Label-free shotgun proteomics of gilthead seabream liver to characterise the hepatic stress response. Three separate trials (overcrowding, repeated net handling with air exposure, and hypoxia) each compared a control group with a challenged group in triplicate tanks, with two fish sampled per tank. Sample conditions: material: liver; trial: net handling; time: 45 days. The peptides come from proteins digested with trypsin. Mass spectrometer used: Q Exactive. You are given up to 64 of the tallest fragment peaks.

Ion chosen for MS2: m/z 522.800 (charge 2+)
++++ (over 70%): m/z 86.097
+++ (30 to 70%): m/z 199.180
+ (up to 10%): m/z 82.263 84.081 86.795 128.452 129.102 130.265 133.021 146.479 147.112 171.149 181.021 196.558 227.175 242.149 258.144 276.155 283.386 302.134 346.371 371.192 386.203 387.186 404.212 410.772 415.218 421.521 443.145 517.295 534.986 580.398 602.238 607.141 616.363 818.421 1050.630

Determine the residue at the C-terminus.
K = lysine.

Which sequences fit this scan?
LISDVIQEK (confidence 99%)

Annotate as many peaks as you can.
{"K-NH3 immonium": 84.081, "L/I immonium": 86.097, "y1-H2O": 129.102, "y1": 147.112, "a2": 199.180, "b2": 227.175, "int(IQ)": 242.149, "y2-H2O": 258.144, "y2": 276.155, "int(SDV)": 302.134, "int(IQE)": 371.192, "y3-H2O": 386.203, "y3-NH3": 387.186, "y3": 404.212, "int(ISDV)": 415.218, "y4": 517.295, "y5": 616.363, "y7": 818.421}

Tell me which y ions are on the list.
y1, y2, y3, y4, y5 and y7.

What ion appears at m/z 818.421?
That peak, m/z 818.421, is y7: the last 7 residues (SDVIQEK), charge 1+.

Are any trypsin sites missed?
None were missed.

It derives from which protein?
Glycerol-3-phosphate dehydrogenase [NAD(+)] (GPD1, A0A671W6R1), residues 132 to 140.